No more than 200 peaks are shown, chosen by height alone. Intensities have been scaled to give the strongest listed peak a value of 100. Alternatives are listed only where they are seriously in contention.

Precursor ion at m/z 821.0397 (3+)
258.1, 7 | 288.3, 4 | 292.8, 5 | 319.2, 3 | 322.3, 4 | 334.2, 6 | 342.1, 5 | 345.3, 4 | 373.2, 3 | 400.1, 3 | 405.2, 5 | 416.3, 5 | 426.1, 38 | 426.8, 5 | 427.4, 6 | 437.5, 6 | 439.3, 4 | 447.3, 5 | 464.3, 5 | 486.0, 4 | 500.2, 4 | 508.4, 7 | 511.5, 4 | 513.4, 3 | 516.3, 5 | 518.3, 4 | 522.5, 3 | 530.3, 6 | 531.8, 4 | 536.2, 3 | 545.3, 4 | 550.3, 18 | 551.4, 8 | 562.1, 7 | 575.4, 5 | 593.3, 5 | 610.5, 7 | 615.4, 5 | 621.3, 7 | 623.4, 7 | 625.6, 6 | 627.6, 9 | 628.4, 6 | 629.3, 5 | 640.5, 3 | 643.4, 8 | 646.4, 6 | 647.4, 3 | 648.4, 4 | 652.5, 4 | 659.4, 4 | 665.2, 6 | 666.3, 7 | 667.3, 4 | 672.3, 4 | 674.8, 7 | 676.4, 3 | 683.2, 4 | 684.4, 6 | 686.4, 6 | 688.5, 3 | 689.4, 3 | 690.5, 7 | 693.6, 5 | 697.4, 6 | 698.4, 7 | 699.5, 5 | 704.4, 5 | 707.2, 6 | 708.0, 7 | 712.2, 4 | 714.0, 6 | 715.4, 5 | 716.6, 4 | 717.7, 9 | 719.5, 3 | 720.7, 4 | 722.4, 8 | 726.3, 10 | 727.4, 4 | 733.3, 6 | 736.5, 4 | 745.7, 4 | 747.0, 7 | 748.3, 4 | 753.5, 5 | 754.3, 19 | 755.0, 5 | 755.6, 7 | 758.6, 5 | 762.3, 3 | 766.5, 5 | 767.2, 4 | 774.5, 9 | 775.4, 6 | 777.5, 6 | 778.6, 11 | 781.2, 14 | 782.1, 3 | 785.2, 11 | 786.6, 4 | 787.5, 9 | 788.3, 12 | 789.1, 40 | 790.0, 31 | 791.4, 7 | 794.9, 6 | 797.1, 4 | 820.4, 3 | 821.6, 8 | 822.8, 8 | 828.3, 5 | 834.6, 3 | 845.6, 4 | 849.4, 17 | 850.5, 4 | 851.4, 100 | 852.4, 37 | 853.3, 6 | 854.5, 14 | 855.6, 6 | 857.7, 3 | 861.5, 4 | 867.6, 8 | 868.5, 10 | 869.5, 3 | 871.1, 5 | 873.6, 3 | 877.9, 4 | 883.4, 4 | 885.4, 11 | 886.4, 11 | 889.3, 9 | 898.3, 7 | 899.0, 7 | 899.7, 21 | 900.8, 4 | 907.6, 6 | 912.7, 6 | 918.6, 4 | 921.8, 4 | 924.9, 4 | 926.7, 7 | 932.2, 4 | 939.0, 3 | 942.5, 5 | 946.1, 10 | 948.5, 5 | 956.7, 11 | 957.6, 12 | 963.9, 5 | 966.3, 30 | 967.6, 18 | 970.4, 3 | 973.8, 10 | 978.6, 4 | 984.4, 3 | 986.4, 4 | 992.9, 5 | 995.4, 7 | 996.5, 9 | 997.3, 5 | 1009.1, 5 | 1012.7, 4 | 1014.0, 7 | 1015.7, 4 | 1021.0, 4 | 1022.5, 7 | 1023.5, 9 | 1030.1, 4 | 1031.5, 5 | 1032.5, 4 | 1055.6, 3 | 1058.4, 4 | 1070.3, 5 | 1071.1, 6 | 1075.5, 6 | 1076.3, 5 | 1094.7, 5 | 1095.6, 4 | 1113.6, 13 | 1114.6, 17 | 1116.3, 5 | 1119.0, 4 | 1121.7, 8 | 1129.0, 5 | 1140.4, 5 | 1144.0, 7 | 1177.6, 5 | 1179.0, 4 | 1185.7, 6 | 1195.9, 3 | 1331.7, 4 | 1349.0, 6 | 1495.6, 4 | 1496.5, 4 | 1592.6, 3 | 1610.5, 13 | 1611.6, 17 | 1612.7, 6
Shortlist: unknown

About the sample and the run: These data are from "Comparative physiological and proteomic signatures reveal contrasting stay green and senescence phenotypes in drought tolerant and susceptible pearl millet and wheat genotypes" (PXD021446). Species in the dataset: Triticum aestivum and [Pennisetum] glaucum subsp. monodii. Recorded for this sample: extract: total protein, SDS-PAGE pre-fractionated, in-gel tryptic digest. Protein cleavage by trypsin. Measured on LTQ Orbitrap Elite (CID). Fragment m/z values are accurate only to about 0.5.